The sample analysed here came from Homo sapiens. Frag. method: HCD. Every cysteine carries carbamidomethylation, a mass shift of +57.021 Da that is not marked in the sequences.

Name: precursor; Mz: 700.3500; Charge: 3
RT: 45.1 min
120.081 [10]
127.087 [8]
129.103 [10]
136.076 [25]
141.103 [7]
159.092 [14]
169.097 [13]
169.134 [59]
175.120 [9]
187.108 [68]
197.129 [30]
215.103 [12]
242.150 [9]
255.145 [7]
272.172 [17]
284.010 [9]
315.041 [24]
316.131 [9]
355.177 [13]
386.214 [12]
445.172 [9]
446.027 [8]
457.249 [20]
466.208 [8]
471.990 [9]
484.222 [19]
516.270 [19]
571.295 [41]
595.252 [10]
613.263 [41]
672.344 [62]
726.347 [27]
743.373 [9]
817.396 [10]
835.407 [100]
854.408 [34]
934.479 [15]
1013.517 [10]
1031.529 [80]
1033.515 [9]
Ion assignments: Imm-Y at 136.076, PA-CO internal at 141.103, Imm-W at 159.092, PA internal at 169.097, VP-CO internal at 169.134, y1 at 175.120, VP internal at 197.129, LQ internal at 242.150, y2-NH3 at 255.145, y2 at 272.172, WE internal at 316.131, PAW internal at 355.177, y3 at 386.214, WEE internal at 445.172, y4 at 457.249, PAWE internal at 484.222, y9^2 at 516.270, y5 at 571.295, PAWEE internal at 613.263, y6 at 672.344, PAWEEL internal at 726.347, y7-H2O at 817.396, y7 at 835.407, y8 at 934.479, y9-H2O at 1013.517, y9 at 1031.529
Possible identities:
  NVPAWEELQPVYTNANPR isolated at M+1 (weak, 50%)
  N[Deamidated]VPAWEELQPVYTNANPR (very weak, 35%)
  another sequence or form (very weak, 15%)
Protein match: Fc receptor-like protein 5 (FCRL5, Q96RD9)
Residues: 901-918
Neutral mass: 2098.028 Da (M+1 peak)